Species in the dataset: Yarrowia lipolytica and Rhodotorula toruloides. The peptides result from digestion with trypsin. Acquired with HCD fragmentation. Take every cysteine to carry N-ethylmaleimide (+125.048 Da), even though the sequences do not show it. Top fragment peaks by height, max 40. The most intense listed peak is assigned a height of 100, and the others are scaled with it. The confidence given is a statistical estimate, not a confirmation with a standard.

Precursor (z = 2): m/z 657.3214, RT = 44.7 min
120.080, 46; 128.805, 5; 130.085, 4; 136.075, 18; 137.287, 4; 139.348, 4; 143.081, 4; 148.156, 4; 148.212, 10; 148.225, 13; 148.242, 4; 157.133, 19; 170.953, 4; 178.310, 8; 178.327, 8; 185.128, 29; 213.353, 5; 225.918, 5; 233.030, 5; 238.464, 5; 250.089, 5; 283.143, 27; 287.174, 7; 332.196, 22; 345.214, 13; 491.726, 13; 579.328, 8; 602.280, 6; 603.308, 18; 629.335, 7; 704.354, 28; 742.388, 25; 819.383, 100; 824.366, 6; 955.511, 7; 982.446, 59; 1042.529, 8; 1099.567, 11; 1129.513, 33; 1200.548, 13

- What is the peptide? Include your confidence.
  LAFYDTGSNPTK
Est. probability: 99%

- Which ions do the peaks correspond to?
  120.08 immonium F, 130.09 y1-NH3, 136.08 immonium Y, 157.13 a2, 185.13 b2, 332.20 b3, 345.21 y3, 491.73 y9^2, 603.31 y6, 704.35 y7, 819.38 y8, 982.45 y9, 1129.51 y10, 1200.55 y11